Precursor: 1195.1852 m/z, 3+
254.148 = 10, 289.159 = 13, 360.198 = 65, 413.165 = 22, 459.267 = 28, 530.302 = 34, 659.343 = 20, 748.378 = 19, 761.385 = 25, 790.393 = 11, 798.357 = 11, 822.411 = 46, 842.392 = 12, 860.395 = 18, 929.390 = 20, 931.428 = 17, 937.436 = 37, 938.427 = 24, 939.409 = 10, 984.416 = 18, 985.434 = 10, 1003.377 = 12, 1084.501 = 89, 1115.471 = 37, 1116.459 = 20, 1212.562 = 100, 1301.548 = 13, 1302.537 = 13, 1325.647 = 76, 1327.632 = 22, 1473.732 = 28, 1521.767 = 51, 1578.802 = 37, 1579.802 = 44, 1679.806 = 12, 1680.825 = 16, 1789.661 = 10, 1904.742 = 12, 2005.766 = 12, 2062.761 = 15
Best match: ADPEADKEQMWDDEEN(deam)TGPVLQFDYEAVANR
Estimated confidence: low
Alternative assignments: ADPEADKEQMWDDEENTGPVLQFDYEAVANR as its M+1 isotope [very low]
Neutral mass: 3582.534 Da
Assigned peaks (first sequence): 254.148 -> int GPV; 289.159 -> y2; 360.198 -> y3; 413.165 -> b4; 459.267 -> y4; 530.302 -> y5; 659.343 -> y6; 761.385 -> y13++; 822.411 -> y7; 937.436 -> y8; 984.416 -> b9; 1003.377 -> b17++; 1084.501 -> y9; 1115.471 -> b10; 1212.562 -> y10; 1301.548 -> b11; 1325.647 -> y11; 1521.767 -> y13; 1578.802 -> y14; 1579.802 -> y14 isotope; 1679.806 -> y15; 1789.661 -> b15; 1904.742 -> b16; 2005.766 -> b17; 2062.761 -> b18

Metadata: The sample under study is from Cricetulus griseus. Experimental condition: strain: CHO-K1 (monoclonal antibody producing); material: cells; medium: SFM-II; treatment: 37 °C (no shift). Enzyme: trypsin. Mass spectrometer: Orbitrap Eclipse. Fragmentation method: HCD.